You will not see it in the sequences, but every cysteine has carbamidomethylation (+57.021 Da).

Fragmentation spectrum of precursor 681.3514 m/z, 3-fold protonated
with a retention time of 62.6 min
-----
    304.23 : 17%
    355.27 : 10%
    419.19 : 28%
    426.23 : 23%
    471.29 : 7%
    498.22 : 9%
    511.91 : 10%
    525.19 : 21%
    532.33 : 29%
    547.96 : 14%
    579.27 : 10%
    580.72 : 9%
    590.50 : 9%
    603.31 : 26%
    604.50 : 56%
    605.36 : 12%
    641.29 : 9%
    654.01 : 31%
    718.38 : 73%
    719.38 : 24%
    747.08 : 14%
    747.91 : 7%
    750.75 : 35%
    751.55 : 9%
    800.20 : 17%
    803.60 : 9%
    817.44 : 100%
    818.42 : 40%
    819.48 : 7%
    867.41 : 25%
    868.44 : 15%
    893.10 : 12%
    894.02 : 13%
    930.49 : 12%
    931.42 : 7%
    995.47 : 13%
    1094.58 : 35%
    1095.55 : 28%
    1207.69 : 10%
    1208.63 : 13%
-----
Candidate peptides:
- EQDAVDQVKVIVDALDER 99%
Elemental formula: C86H144N24O33 | Precursor mass error: -0.2 ppm | Share of listed intensity explained: 86% | From protein: Tripartite motif-containing protein 29 (Trim29, Q8R2Q0) | Location: 336-353 | Precursor neutral mass: 2041.032 Da
Ions assigned:
304.23,y2
419.19,y3
426.23,b4-H2O
525.19,b5-H2O
532.33,y4
547.96,b10-H2O^2
579.27,y10^2
603.31,y5
604.50,b11-H2O^2
641.29,b6-NH3
654.01,b12-H2O^2
718.38,y6
719.38,y6 isotope
747.08,b14-H2O^2
750.75,y13^2
800.20,y14^2
803.60,b15-H2O^2
817.44,y7
818.42,y7 isotope
867.41,b8-H2O
893.10,y16^2
930.49,y8
931.42,y8 isotope
995.47,b9-H2O
1094.58,b10-H2O
1095.55,b10-H2O isotope
1207.69,b11-H2O
1208.63,b11-NH3

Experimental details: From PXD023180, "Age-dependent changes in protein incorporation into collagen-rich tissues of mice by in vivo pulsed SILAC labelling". The sample was sourced from Mus musculus. Male mice were fed a heavy-lysine SILAC diet for 3-week pulses at different ages (weaning to 7 weeks, with or without a 3-week light chase; 12–15 weeks; 42–45 weeks). The study measured new protein incorporation into cartilage, bone, skin and plasma to follow proteome turnover during skeletal growth and ageing. Recorded for this sample: treatment: pulsed SILAC heavy lysine diet. Proteins were subjected to digestion with trypsin. Method used for fragmentation: CID. Fragment masses are of low resolution, good to about 0.5 m/z.